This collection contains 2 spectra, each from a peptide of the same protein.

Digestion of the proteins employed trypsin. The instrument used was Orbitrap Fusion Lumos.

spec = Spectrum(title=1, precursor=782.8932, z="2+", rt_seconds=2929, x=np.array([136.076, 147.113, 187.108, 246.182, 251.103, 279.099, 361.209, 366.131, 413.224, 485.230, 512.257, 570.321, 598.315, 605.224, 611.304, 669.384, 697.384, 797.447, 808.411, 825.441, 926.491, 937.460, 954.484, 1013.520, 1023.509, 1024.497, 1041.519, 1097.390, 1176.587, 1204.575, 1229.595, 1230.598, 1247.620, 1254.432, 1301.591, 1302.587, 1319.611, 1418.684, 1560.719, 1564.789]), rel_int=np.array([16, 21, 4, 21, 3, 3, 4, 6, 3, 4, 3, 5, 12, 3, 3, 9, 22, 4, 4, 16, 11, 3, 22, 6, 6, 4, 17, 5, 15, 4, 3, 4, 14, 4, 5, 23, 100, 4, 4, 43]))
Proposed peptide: RPAC(cam)IVQESYDVK - 99%
Annotated peaks:
Y immonium	136.076
y(1)	147.113
y(2)	246.182
int. SY	251.103
int. YD	279.099
y(3)	361.209
int. SYD	366.131
b(7)++	413.224
b(4)	485.230
b(9)-H2O++	512.257
a(5)	570.321
b(5)	598.315
y(5)	611.304
a(6)	669.384
b(6)	697.384
a(7)	797.447
b(7)-NH3	808.411
b(7)	825.441
a(8)	926.491
b(8)-NH3	937.460
b(8)	954.484
a(9)	1013.520
b(9)-H2O	1023.509
b(9)-NH3	1024.497
b(9)	1041.519
a(10)	1176.587
b(10)	1204.575
b(11)-H2O	1301.591
b(11)-NH3	1302.587
b(11)	1319.611
b(12)	1418.684
p	1564.789

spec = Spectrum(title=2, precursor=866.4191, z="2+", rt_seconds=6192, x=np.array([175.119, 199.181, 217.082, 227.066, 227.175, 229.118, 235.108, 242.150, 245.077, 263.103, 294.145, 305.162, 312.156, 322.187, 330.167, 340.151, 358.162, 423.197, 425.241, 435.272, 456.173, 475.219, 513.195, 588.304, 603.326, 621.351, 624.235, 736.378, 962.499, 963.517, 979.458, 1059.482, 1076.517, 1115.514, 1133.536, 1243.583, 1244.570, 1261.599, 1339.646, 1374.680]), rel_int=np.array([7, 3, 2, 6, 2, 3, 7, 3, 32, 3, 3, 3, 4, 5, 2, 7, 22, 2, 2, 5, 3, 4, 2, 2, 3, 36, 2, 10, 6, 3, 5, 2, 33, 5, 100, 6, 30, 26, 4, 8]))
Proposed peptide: EDLLQGPNEDWLFR - 99%
Annotated peaks:
y(1)	175.119
int. LL-CO	199.181
a(2)	217.082
b(2)-H2O	227.066
int. LL	227.175
int. DL	229.118
int. LQ	242.150
b(2)	245.077
y(2)-NH3	305.162
y(2)	322.187
a(3)	330.167
b(3)-H2O	340.151
b(3)	358.162
y(3)	435.272
int. PNED	456.173
y(4)	621.351
y(5)	736.378
y(7)	979.458
y(8)-NH3	1059.482
y(8)	1076.517
y(9)	1133.536
y(10)-H2O	1243.583
y(10)-NH3	1244.570
y(10)	1261.599
y(11)	1374.680

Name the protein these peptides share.
Peptidase S1 domain-containing protein (g.1350, A0A1B6G4D0, Cuerna arida).

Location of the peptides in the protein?
EDLLQGPNEDWLFR (81-94), RPACIVQESYDVK (343-355).

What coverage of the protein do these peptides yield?
The covered part amounts to 27 of 541 residues (5%).